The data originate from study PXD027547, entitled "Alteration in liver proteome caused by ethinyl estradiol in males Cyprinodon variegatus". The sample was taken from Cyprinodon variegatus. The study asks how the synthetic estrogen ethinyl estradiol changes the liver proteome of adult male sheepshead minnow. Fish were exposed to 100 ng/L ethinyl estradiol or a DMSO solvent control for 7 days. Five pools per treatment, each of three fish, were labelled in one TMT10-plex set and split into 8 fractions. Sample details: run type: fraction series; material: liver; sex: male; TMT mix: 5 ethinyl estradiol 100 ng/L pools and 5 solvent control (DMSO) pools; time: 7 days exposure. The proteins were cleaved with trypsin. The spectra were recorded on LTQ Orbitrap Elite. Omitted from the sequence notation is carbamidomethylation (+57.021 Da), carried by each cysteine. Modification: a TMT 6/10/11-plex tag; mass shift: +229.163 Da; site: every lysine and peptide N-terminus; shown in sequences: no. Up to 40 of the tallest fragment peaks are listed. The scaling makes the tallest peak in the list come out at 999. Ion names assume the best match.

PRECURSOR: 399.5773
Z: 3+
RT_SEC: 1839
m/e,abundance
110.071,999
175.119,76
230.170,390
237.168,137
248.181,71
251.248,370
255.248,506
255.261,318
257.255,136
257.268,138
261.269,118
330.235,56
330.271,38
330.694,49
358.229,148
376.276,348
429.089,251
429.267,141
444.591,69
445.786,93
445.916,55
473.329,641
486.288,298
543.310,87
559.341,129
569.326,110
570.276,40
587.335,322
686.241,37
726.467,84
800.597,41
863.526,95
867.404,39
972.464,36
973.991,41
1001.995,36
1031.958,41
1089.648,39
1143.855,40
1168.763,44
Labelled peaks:
110.07  imm(H)
230.17  tag ion
237.17  y2++
330.24  a1+
358.23  b1+
376.28  y1+
429.27  b2+
473.33  y2+
486.29  b3+
559.34  a4+
569.33  b4-H2O+
587.34  b4+
Proposed peptide: QAGTHPK
Reliability: 0.99
Modifications: only the fixed ones
Formula: C47[13C]8H91N13[15N]2O14
Theoretical neutral mass: 1195.7079 Da
Precursor error: +1.8 ppm
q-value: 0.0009
Residues whose order the peaks leave open: none